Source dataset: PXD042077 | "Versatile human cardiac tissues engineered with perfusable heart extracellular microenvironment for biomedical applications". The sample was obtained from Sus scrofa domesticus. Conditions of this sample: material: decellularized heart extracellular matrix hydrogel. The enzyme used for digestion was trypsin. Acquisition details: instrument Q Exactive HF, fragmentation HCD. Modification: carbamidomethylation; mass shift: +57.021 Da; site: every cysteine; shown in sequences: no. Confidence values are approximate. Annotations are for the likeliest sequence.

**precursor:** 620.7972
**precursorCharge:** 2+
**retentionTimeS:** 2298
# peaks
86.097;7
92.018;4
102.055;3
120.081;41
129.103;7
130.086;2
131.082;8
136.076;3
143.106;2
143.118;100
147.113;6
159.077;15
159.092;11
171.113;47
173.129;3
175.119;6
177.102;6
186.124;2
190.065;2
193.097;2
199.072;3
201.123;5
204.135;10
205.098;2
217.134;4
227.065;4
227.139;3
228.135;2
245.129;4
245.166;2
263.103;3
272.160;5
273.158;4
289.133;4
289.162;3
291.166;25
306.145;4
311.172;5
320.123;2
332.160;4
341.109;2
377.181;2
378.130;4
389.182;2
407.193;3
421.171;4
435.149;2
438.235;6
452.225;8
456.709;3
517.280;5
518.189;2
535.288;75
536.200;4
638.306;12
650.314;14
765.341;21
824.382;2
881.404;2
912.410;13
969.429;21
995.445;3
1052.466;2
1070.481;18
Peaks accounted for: 147.113 y1 +K | 204.135 y2 +G | 291.166 y3 +S | 438.235 y4 +F | 535.288 y5 +P | 650.314 y6 +D | 765.341 y7 +D | 912.410 y8 +F | 456.709 y8^2 | 969.429 y9 +G | 1070.481 y10 +T | 171.113 b2 +AV | 272.160 b3 +T | 129.103 y1-H2O | 130.086 y1-NH3 | 186.124 y2-H2O | 273.158 y3-H2O | 517.280 y5-H2O | 1052.466 y10-H2O | 311.172 b4-H2O | 143.118 a2 | 131.082 internal-TG-CO | 159.077 internal-TG | 173.129 internal-VT-CO | 177.102 internal-GF-CO | 201.123 internal-VT | 205.098 internal-GF | 217.134 internal-PF-CO | 245.129 internal-PF | 263.103 internal-FD | 306.145 internal-TGF | 320.123 internal-GFD | 332.160 internal-PFS | 378.130 internal-FDD | 389.182 internal-PFSG | 421.171 internal-TGFD | 435.149 internal-GFDD | 120.081 imm(F)
Best match: AVTGFDDPFSGK (confident, 99%)
Modifications: none
Molecular formula: C56H81N13O19
Calculated monoisotopic mass: 1239.5772 Da
Mass error: +2.2 ppm
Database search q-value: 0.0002
Measured neutral mass: 1239.580 Da
Order not shown by the fragments: A1-V2
Likely also present: EDGGGWWYNR/2 at m/z 620.26, with 175.119 y1 | 289.162 y2 | 452.225 y3 | 638.306 y4 | 824.382 y5 | 881.404 y6 | 995.445 y8